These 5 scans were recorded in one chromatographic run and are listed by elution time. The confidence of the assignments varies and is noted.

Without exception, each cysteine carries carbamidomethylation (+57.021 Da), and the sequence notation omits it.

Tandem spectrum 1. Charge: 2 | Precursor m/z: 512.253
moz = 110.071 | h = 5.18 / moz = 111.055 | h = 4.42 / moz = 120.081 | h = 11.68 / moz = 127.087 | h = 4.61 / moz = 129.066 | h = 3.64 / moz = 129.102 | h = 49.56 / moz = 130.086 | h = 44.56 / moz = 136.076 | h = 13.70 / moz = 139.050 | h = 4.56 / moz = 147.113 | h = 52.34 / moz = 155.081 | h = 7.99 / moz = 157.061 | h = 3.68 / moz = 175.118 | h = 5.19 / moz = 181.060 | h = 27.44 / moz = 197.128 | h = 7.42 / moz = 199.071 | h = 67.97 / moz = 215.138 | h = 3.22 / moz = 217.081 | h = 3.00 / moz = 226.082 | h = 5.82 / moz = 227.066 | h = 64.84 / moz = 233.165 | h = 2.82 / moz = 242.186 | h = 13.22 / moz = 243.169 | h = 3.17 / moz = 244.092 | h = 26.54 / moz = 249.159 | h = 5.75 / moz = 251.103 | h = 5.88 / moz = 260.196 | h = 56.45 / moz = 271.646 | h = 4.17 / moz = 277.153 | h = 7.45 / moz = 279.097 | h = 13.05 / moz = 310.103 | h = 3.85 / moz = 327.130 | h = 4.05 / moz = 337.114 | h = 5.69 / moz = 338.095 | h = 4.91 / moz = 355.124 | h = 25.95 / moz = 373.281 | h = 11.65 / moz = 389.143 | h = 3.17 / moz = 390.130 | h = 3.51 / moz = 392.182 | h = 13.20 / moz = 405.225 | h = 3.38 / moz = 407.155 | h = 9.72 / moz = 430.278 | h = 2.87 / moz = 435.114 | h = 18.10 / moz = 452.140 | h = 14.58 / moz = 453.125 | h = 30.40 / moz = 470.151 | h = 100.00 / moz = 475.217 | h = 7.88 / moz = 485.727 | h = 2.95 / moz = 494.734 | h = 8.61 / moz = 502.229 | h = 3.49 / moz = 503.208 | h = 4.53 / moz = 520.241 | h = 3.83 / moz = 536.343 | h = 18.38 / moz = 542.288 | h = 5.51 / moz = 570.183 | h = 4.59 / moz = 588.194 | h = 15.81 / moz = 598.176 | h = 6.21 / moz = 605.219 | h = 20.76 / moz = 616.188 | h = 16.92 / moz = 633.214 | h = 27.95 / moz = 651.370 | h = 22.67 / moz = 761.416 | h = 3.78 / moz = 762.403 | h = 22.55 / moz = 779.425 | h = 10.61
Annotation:
147.11,y1+ +K
260.20,y2+ +L
373.28,y3+ +I
536.34,y4+ +Y
651.37,y5+ +D
779.43,y6+ +Q
129.10,y1-H2O+
130.09,y1-NH3+
242.19,y2-H2O+
243.17,y2-NH3+
761.42,y6-H2O+
762.40,y6-NH3+
227.07,b2-H2O+
355.12,b3-H2O+
470.15,b4-H2O+
633.21,b5-H2O+
217.08,a2+
244.09,int(DQ)
249.16,int(YI-CO)
251.10,int(DY-CO)
277.15,int(YI)
279.10,int(DY)
392.18,int(DYI)
407.16,int(QDY)
520.24,int(QDYI)
136.08,imm. Y
Candidate: (ac)-SDQDYILK [near certain]
Theoretical neutral mass: 1022.4920 Da | Bonds covered: 6 of 7 | Residues the ladder does not order: S1-D2

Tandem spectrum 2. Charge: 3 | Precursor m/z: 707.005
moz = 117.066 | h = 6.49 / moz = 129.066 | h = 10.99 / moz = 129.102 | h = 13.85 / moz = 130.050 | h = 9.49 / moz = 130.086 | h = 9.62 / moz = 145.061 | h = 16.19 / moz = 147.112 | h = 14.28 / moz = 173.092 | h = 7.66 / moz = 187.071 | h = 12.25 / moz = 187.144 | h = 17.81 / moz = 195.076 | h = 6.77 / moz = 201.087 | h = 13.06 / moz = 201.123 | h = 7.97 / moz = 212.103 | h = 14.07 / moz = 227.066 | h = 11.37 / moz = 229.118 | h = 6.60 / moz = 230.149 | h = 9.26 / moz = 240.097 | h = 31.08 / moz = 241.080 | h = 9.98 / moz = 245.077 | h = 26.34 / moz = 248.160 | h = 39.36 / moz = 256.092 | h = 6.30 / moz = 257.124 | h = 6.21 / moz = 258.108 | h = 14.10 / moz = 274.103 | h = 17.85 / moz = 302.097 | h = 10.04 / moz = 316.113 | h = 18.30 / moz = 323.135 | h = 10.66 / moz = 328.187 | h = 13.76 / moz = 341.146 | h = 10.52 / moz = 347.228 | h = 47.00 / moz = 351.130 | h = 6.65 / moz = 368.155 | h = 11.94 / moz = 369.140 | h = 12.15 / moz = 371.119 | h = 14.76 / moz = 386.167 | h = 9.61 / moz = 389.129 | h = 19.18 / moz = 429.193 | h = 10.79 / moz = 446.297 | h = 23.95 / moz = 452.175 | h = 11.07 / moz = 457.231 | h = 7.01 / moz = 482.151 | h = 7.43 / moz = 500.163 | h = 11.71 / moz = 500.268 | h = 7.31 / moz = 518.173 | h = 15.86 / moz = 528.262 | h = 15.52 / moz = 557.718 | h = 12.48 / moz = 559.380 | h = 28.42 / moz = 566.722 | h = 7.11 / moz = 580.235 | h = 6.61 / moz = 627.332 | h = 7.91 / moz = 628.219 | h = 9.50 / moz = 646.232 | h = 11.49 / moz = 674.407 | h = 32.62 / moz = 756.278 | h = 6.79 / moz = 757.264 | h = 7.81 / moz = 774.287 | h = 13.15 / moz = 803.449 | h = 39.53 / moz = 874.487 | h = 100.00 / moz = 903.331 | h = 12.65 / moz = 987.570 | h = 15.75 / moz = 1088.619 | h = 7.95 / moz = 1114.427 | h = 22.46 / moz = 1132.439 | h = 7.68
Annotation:
147.11,y1+ +K
248.16,y2+ +T
347.23,y3+ +V
446.30,y4+ +V
559.38,y5+ +L
674.41,y6+ +D
803.45,y7+ +E
874.49,y8+ +A
987.57,y9+ +I
1088.62,y10+ +T
145.06,b2+ +SG
274.10,b3+ +E
389.13,b4+ +D
518.17,b5+ +E
646.23,b6+ +Q
774.29,b7+ +Q
903.33,b8+ +E
1132.44,b10+ +QT
129.10,y1-H2O+
130.09,y1-NH3+
230.15,y2-H2O+
256.09,b3-H2O+
371.12,b4-H2O+
500.16,b5-H2O+
628.22,b6-H2O+
756.28,b7-H2O+
757.26,b7-NH3+
1114.43,b10-H2O+
117.07,a2+
173.09,int(AE-CO)
187.07,int(GE)
201.09,int(AE)
201.12,int(VT)
227.07,int(ED-H2O)
229.12,int(DL)
240.10,int(EQ-H2O)
245.08,int(ED)
257.12,int(QQ)
258.11,int(EQ)
302.10,int(GED)
316.11,int(AED)
328.19,int(DLV)
368.16,int(EQQ-H2O)
386.17,int(EQQ)
457.23,int(EDLV)
Candidate: SGEDEQQEQTIAEDLVVTK [near certain]
Theoretical neutral mass: 2117.9964 Da | Bonds covered: 17 of 18 | Residues the ladder does not order: S1-G2

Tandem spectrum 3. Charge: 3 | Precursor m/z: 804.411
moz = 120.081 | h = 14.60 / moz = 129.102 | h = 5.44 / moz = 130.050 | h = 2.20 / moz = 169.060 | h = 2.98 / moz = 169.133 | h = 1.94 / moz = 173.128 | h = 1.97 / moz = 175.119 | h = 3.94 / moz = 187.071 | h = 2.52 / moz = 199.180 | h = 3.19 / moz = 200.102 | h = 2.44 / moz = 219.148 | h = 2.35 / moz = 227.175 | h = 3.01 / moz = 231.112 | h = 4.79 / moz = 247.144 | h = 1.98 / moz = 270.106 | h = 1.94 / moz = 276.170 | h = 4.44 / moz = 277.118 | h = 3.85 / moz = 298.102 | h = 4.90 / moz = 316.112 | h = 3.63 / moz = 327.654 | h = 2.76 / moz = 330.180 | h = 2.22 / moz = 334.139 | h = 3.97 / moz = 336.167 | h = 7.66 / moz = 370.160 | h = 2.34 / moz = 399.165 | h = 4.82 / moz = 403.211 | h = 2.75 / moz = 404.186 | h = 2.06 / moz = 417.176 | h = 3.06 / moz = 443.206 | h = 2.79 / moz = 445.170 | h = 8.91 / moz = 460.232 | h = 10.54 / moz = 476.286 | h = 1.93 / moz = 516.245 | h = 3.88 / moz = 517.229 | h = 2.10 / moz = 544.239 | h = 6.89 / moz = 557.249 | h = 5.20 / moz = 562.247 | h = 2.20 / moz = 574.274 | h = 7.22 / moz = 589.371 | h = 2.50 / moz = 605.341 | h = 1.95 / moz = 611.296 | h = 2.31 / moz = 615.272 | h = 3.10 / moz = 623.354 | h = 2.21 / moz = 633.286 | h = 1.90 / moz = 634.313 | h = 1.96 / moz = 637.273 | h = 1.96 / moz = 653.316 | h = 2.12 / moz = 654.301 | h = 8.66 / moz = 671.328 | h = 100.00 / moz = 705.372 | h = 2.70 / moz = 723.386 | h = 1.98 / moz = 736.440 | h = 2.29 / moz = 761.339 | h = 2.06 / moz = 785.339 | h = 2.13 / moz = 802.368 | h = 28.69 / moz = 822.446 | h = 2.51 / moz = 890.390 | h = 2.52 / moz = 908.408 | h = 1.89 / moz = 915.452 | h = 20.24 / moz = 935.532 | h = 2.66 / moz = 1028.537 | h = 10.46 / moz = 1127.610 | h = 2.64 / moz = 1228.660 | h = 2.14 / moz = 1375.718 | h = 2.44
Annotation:
175.12,y1+ +R
403.21,y3+ +PM
460.23,y4+ +G
574.27,y5+ +N
671.33,y6+ +P
336.17,y6++
802.37,y7+ +M
915.45,y8+ +L
1028.54,y9+ +L
1127.61,y10+ +V
1228.66,y11+ +T
1375.72,y12+ +F
187.07,b2+ +EG
316.11,b3+ +E
562.25,b5+ +FV
633.29,b6+ +A
761.34,b7+ +Q
908.41,b8+ +F
443.21,y4-NH3+
557.25,y5-NH3+
654.30,y6-NH3+
327.65,y6-NH3++
785.34,y7-NH3+
169.06,b2-H2O+
298.10,b3-H2O+
445.17,b4-H2O+
544.24,b5-H2O+
615.27,b6-H2O+
199.18,int(LL-CO)
200.10,int(AQ)
219.15,int(FV-CO)
227.18,int(LL)
247.14,int(FV)
276.17,int(FK)
277.12,int(EF)
334.14,int(GEF)
476.29,int(KFTV)
120.08,imm. F
Candidate: EGEFVAQFKFTVLLMPNGPMR [near certain]
Theoretical neutral mass: 2410.2177 Da | Bonds covered: 17 of 20 | Residues the ladder does not order: E1-G2, F4-V5, P19-M20

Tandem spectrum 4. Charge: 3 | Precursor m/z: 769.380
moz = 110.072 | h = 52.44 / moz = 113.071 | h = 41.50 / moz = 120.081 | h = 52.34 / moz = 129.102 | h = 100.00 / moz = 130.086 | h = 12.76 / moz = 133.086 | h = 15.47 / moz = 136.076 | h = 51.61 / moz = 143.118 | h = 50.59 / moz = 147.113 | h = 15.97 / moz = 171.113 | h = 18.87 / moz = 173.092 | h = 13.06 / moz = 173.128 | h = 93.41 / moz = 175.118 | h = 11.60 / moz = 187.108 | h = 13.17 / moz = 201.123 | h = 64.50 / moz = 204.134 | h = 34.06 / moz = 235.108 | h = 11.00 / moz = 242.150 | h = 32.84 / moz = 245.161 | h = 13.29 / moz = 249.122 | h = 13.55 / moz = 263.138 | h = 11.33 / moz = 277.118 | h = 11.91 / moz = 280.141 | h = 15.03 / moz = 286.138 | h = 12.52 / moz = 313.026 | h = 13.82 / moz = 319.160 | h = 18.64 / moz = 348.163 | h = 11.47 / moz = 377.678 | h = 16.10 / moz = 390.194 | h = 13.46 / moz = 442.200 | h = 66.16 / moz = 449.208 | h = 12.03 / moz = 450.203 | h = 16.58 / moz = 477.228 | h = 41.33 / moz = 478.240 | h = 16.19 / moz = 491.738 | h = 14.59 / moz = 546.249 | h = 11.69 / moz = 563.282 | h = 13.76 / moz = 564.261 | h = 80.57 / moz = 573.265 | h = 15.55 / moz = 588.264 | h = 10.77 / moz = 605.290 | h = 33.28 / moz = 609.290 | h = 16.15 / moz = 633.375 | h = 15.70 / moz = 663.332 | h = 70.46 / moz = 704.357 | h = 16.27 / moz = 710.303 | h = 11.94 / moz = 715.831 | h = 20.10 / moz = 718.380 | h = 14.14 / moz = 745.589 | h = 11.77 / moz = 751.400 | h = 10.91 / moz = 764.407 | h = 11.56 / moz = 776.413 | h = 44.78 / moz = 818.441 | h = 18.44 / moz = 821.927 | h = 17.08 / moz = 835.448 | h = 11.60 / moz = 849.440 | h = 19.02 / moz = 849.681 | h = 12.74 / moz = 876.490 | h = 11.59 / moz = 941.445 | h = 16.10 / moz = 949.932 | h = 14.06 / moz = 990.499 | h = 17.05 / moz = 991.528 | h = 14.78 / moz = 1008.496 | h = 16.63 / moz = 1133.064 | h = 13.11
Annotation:
147.11,y1+ +K
204.13,y2+ +G
390.19,y4+ +GE
477.23,y5+ +S
564.26,y6+ +S
663.33,y7+ +V
776.41,y8+ +L
990.50,y10+ +DV
129.10,y1-H2O+
130.09,y1-NH3+
187.11,y2-NH3+
546.25,y6-H2O+
286.14,int(AVD)
110.07,imm. H
120.08,imm. F
136.08,imm. Y
Candidate: (ac)-AEFEVHEVYAVDVLVSSGEGK [very likely]
Theoretical neutral mass: 2305.1114 Da | Bonds covered: 8 of 20 | Residues the ladder does not order: A1-V11, D12-V13, G18-E19

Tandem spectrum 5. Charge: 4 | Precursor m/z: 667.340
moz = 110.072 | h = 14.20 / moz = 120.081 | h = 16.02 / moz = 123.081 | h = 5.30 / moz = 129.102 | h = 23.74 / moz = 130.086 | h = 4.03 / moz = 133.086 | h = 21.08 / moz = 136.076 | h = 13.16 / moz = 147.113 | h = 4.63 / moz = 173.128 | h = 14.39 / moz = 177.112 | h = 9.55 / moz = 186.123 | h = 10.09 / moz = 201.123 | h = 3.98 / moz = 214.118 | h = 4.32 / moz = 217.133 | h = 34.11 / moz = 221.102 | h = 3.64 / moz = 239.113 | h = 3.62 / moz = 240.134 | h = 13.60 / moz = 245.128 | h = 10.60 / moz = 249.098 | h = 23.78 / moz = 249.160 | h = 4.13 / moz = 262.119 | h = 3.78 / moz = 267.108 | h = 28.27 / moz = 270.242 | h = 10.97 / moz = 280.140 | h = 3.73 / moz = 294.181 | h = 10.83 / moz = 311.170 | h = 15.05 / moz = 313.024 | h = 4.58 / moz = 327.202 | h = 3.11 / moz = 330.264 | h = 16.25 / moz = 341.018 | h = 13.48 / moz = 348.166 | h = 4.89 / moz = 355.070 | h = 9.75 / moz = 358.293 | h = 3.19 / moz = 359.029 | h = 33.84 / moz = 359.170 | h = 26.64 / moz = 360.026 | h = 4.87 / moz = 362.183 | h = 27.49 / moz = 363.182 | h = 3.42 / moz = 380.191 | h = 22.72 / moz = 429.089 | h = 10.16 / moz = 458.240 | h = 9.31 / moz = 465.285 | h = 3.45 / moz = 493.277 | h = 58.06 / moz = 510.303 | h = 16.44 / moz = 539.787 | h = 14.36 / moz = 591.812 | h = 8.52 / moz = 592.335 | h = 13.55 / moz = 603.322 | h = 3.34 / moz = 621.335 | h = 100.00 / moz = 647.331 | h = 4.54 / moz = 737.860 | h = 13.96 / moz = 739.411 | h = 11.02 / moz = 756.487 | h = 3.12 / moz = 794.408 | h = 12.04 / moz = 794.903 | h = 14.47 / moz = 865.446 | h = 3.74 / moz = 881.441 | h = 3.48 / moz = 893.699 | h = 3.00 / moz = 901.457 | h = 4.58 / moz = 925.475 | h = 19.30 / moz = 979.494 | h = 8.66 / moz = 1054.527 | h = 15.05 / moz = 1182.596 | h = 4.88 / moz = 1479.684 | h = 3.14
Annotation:
147.11,y1+ +K
294.18,y2+ +F
592.34,y5+ +VAQ
739.41,y6+ +F
925.48,y8+ +GE
1054.53,y9+ +E
1182.60,y10+ +K
591.81,y10++
737.86,y12++ +YE
794.41,y13++ +L
901.46,y15++ +N(deam)V
267.11,b2+ +HE
380.19,b3+ +L
493.28,b4+ +L
621.34,b5+ +Q
311.17,b5++
865.45,b7+ +PF
129.10,y1-H2O+
130.09,y1-NH3+
647.33,y11-H2O++
249.10,b2-H2O+
362.18,b3-H2O+
603.32,b5-H2O+
239.11,a2+
217.13,int(PF-CO)
245.13,int(PF)
110.07,imm. H
120.08,imm. F
136.08,imm. Y
794.90,y13++ isotope
Candidate: HELLQPFN(deam)VLYEKEGEFVAQFK [toss-up]; HELLQPFNVLYEKEGEFVAQFK picked at isotope +1 [toss-up]

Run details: organism=Homo sapiens. Enzyme used for proteolysis: trypsin. Frag. method: HCD.